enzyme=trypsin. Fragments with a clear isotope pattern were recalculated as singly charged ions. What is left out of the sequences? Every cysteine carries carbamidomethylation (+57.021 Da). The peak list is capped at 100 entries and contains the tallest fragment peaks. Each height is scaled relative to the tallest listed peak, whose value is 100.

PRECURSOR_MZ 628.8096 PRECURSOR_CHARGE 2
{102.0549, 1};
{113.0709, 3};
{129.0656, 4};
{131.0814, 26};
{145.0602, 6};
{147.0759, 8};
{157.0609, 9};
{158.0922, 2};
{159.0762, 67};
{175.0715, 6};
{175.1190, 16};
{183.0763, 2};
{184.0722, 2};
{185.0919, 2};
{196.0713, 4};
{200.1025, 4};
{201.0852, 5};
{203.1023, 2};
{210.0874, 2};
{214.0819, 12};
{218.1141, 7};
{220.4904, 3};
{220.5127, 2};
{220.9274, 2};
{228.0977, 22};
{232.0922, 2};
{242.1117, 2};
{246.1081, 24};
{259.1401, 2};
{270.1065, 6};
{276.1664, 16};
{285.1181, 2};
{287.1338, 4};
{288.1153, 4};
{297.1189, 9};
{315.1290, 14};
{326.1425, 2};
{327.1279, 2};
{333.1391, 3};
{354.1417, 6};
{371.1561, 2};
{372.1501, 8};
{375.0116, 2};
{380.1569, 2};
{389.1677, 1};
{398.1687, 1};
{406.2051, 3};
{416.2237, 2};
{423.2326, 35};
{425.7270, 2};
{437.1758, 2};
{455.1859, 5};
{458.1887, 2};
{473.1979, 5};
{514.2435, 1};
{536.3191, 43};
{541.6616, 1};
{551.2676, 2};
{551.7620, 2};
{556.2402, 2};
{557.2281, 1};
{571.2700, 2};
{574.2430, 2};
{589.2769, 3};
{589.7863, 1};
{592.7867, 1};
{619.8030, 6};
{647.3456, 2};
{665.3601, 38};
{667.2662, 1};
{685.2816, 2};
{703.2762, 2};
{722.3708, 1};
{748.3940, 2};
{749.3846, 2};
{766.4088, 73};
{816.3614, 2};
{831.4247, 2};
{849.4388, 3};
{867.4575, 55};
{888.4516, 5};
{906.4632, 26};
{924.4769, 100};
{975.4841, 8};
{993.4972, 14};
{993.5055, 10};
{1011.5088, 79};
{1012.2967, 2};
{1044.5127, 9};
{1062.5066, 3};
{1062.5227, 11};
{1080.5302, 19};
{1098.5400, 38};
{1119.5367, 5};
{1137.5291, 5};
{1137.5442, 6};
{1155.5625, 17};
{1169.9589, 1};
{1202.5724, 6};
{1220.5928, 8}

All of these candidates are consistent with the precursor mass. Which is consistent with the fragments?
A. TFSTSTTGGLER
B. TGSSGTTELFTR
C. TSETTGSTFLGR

TGSSGTTELFTR (B).

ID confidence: near certain, 99%
Marked peaks:
  924.4769 y8
  1011.5088 y9
  766.4088 y6
  159.0762 b2
  867.4575 y7
  536.3191 y4
  1098.5400 y10
  665.3601 y5
  423.2326 y3
  906.4632 y8-H2O
  131.0814 a2
  246.1081 b3
  228.0977 b3-H2O
  1080.5302 y10-H2O
  1155.5625 y11
  175.1190 y1
  276.1664 y2
  315.1290 b4-H2O
  993.4972 y9-H2O
  214.0819 int. GSS-H2O
  157.0609 int. SS-H2O
  372.1501 b5-H2O
  147.0759 int. SS-CO
  218.1141 a3
  1137.5442 y11-H2O
  175.0715 int. SS
  619.8030 p-H2O++
  145.0602 int. GS
  473.1979 b6-H2O
  849.4388 y7-H2O
  333.1391 b4
  406.2051 y3-NH3
  647.3456 y5-H2O
  158.0922 y1-NH3
  259.1401 y2-NH3
  185.0919 int. TT-H2O
  749.3846 y6-NH3
  748.3940 y6-H2O
  203.1023 int. TT
  574.2430 b7-H2O
  232.0922 int. GSS
  102.0549 imm. E
  389.1677 int. GTTE